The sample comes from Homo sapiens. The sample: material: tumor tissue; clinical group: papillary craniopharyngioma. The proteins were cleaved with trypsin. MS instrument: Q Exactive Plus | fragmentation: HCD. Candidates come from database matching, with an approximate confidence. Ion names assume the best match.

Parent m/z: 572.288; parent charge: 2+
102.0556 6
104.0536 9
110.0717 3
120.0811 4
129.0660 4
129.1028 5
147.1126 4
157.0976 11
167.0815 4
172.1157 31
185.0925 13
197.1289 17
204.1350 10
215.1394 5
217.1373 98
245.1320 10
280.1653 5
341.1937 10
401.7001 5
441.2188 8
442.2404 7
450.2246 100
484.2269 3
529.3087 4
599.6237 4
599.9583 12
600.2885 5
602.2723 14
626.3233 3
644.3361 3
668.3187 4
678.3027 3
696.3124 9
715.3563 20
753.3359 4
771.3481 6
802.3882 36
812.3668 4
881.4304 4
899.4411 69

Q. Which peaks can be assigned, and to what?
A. 147.1126 y1 +K, 204.1350 y2 +G, 341.1937 y3 +H, 442.2404 y4 +T, 602.2723 y5 +C(cam), 715.3563 y6 +L, 802.3882 y7 +S, 401.7001 y7²⁺, 899.4411 y8 +P, 450.2246 y8²⁺, 245.1320 b2 +MI, 129.1028 y1-H2O, 881.4304 y8-H2O, 441.2188 y8-H2O²⁺, 217.1373 a2, 157.0976 internal PS-CO, 167.0815 internal PS-H2O, 185.0925 internal PS, 696.3124 internal PSLC(cam)TH, 104.0536 imm M, 110.0717 imm H

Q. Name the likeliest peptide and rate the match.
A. MIPSLC(cam)THGK, probability 0.99

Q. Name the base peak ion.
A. The peak at m/z 450.2246 comes from y8²⁺, that is, the last 8 residues (PSLCTHGK), charge 2+.